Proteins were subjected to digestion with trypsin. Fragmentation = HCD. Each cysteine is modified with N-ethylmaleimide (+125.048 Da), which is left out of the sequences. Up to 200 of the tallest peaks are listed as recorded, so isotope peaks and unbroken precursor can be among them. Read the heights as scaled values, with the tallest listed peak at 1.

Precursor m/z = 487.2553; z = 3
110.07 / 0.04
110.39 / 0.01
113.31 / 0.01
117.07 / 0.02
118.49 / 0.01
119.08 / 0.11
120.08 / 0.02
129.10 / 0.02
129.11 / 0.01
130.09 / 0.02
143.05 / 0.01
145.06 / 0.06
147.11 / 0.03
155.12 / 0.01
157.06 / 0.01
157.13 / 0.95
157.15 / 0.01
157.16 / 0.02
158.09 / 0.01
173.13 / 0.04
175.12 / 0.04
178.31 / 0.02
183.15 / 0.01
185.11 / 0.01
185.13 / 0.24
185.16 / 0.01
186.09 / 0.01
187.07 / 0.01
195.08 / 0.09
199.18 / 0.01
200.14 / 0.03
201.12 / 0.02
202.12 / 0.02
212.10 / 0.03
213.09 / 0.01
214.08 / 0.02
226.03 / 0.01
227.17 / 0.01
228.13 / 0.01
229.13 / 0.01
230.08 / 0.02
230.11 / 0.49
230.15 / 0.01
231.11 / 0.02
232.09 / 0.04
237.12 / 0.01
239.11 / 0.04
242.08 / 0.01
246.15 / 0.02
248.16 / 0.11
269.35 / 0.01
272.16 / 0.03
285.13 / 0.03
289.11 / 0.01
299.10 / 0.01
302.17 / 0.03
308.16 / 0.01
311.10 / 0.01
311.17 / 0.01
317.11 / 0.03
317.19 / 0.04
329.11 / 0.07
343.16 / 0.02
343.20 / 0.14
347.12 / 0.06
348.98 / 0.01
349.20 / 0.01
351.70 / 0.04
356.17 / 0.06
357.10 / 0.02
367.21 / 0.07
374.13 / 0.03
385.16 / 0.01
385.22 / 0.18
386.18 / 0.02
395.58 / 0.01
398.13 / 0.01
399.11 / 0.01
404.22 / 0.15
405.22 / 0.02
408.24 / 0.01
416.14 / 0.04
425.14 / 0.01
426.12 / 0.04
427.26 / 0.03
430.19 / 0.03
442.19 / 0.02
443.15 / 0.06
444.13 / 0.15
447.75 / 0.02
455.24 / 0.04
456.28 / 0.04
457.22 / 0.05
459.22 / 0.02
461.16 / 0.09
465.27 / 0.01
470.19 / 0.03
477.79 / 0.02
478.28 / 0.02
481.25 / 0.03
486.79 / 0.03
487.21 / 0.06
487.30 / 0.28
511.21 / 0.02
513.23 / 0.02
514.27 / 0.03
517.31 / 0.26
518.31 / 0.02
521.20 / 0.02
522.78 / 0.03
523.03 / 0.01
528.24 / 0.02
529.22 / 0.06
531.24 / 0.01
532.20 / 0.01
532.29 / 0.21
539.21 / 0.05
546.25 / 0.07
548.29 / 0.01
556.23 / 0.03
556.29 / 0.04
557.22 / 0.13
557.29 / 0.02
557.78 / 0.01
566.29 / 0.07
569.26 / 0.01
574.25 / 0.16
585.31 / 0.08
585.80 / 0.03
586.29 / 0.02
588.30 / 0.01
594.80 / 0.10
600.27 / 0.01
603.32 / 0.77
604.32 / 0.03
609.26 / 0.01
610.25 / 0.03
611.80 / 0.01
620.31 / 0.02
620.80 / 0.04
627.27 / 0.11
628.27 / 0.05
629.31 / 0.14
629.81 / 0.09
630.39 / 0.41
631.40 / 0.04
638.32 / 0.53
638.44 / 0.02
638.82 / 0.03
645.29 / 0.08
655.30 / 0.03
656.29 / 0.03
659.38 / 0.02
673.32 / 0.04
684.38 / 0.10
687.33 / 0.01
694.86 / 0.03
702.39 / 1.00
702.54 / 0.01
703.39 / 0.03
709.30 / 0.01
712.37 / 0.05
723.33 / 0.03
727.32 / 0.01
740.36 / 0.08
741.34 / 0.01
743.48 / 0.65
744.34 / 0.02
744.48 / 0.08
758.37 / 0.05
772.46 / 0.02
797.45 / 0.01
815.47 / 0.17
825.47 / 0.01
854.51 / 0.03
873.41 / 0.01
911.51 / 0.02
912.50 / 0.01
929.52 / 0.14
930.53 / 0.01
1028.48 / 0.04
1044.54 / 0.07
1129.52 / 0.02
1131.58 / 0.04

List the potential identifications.
1) ALSGSDNIVAFHTK [99%]

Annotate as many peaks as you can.
702.39 = y6, 157.13 = a2, 603.32 = y5, 638.32 = y12++, 185.13 = b2, 532.29 = y4, 385.22 = y3, 815.47 = y7, 629.31 = y12-H2O++, 929.52 = y8, 627.27 = b7-H2O, 248.16 = y2, 594.80 = y11++, 684.38 = y6-H2O, 629.81 = y12-NH3++, 740.36 = b8-H2O, 645.29 = b7, 585.31 = y5-H2O, 1044.54 = y9, 367.21 = y3-H2O, 566.29 = y10++, 347.12 = int. SGSD, 356.17 = int. AFH, 145.06 = int. SG, 758.37 = b8, 628.27 = b7-H2O M+1, 457.22 = int. AFHT, 455.24 = int. VAFH, 110.07 = imm. H, 239.11 = int. HT, 232.09 = int. SGS, 1131.58 = y10, 173.13 = int. LS-CO, 351.70 = y6++, 703.39 = y6 M+1, 317.11 = int. SDN, 694.86 = y13++, 514.27 = y4-H2O, 285.13 = int. FH, 522.78 = y9++, 638.82 = y12++ M+1, 147.11 = y1, 272.16 = b3, 302.17 = y5++, 481.25 = parent-H2O+++, 585.80 = y11-H2O++, 374.13 = int. GSDN, 430.19 = int. SDNI, 200.14 = int. NI-CO, 604.32 = y5 M+1, 586.29 = y5-NH3, 201.12 = int. LS, 230.08 = int. DN, 513.23 = b6-H2O, 130.09 = y1-NH3, 120.08 = imm. F, 214.08 = int. SGS-H2O, 343.16 = int. DNI, 129.10 = y1-H2O, 911.51 = y8-H2O, 386.18 = int. FHT, 117.07 = int. SG-CO, 557.78 = y10-NH3++, 230.15 = y2-H2O, 930.53 = y8 M+1, 912.50 = y8-NH3, 531.24 = b6, 408.24 = y7++, 741.34 = b8-NH3, 465.27 = y8++, 299.10 = int. SDN-H2O, 311.17 = b4-H2O, 228.13 = int. NI

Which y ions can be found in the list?
y1, y2, y3, y4, y5, y6, y7, y8, y9, y10, y11, y12 and y13.